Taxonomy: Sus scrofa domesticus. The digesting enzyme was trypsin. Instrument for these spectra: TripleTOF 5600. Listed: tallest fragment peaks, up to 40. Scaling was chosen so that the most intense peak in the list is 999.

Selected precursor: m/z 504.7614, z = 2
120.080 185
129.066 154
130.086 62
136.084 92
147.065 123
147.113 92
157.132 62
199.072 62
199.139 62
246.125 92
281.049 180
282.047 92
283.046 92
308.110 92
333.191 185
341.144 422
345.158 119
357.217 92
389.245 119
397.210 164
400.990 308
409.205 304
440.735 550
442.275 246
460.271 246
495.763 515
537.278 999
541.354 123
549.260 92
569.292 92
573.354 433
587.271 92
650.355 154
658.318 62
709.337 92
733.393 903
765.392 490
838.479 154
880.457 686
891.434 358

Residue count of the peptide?
Its length is 9 residues.

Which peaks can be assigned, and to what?
147.113,y1+
389.245,y3+
460.271,y4+
573.354,y5+
733.393,y6+
880.457,y7+
440.735,y7++
129.066,b2+
130.086,y1-NH3+
442.275,y4-H2O+
495.763,prec-H2O++
345.158,C[Carbamidomethyl]LA internal
120.080,immonium F

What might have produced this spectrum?
GAFC[Carbamidomethyl]LALEK, probability 99%

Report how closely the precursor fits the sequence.
Calculation gives m/z 504.7628, hence an error of -2.7 ppm.

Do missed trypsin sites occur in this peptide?
Missed cleavages: none.

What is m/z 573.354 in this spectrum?
The signal at m/z 573.354 corresponds to y5+, namely the last 5 residues (LALEK), charge 1+.